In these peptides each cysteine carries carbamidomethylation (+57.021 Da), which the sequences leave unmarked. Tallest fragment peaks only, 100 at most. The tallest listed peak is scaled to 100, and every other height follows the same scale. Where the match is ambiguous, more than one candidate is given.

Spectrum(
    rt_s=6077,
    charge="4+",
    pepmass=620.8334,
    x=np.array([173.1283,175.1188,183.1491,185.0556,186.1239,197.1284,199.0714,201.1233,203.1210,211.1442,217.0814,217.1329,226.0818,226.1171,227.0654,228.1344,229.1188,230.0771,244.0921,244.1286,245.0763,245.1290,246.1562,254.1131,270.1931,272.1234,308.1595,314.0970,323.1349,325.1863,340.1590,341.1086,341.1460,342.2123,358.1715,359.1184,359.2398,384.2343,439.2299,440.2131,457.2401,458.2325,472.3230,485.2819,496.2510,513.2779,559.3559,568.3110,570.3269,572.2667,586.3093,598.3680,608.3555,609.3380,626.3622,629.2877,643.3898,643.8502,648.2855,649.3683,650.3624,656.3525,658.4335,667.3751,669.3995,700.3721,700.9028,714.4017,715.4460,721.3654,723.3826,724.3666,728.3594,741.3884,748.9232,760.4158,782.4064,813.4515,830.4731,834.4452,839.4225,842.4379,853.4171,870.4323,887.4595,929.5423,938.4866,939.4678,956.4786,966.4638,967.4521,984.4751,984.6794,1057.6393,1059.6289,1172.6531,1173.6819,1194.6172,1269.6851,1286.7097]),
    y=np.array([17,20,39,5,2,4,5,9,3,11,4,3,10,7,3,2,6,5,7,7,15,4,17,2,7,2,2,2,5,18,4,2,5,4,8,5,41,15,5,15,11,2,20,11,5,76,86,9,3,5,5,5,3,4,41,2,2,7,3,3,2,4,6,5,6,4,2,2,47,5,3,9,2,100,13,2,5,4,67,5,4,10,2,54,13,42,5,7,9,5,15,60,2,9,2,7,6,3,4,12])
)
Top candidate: RLNELDENPINDKVDGVSLLAR, very strong
Modified residues: none | Calculated monoisotopic mass: 2479.3031 Da | Mass error: +0.6 ppm | Intensity explained: 87% | Bond coverage: 18 of 21 | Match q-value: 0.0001 | Neutral mass: 2479.304 Da | Residues whose order the peaks leave open: R1-L2, P9-I10, G16-V17
Peak labels: 175.1188 y1; 246.1562 y2; 359.2398 y3; 472.3230 y4; 559.3559 y5; 715.4460 y7; 830.4731 y8; 929.5423 y9; 1057.6393 y10; 1172.6531 y11; 1286.7097 y12; 643.8502 y12++; 748.9232 y14++; 270.1931 b2; 384.2343 b3; 513.2779 b4; 626.3622 b5; 741.3884 b6; 870.4323 b7; 984.4751 b8; 1194.6172 b10; 342.2123 y3-NH3; 813.4515 y8-NH3; 1269.6851 y12-NH3; 496.2510 b4-NH3; 608.3555 b5-H2O; 609.3380 b5-NH3; 723.3826 b6-H2O; 724.3666 b6-NH3; 966.4638 b8-H2O; 967.4521 b8-NH3; 485.2819 a4; 598.3680 a5; 842.4379 a7; 956.4786 a8; 173.1283 internal SL-CO; 183.1491 internal PI-CO; 201.1233 internal SL; 211.1442 internal PI; 217.0814 internal DE-CO; 226.0818 internal NE-H2O; 227.0654 internal DE-H2O; 228.1344 internal LN; 229.1188 internal LD; 230.0771 internal ND; 244.0921 internal NE; 244.1286 internal DK; 245.0763 internal DE; 272.1234 internal VDG; 323.1349 internal ENP-H2O; 325.1863 internal NPI; 341.1086 internal DEN-H2O; 341.1460 internal ENP; 358.1715 internal NDK; 359.1184 internal DEN; 439.2299 internal NPIN; 440.2131 internal PIND; 457.2401 internal NDKV; 568.3110 internal PINDK; 667.3751 internal PINDKV

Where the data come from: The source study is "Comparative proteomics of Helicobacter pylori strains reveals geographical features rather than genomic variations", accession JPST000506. Digestion protease: trypsin.